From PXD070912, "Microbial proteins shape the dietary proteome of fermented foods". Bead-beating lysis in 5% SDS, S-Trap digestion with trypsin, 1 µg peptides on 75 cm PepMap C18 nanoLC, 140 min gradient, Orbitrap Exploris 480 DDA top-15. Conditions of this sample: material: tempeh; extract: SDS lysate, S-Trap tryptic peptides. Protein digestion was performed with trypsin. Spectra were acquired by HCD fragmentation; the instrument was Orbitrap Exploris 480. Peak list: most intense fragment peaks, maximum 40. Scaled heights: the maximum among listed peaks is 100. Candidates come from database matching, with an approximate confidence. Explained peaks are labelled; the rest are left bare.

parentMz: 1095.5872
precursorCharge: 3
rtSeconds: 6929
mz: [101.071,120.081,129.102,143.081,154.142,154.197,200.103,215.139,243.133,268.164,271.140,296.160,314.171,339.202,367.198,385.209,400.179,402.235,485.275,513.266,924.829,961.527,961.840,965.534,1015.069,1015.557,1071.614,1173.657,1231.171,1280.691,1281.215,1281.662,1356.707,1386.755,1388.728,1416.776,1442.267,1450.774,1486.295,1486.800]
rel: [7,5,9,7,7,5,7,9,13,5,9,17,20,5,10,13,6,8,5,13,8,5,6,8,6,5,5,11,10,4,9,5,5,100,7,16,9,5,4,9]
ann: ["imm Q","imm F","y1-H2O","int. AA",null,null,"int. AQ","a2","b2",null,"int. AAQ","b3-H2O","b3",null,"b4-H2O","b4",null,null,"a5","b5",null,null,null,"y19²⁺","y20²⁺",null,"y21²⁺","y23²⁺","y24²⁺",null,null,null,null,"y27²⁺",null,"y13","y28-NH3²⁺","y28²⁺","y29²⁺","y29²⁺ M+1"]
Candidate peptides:
#1 ELAAQPDVDGFLVGGASLKPEFVDIINAATVK, 0.90
Elemental formula: C149H238N36O47
Monoisotopic mass: 3283.7340 Da
Matched intensity: 79%
Bond coverage: 10 of 31
Measured neutral mass: 3283.740 Da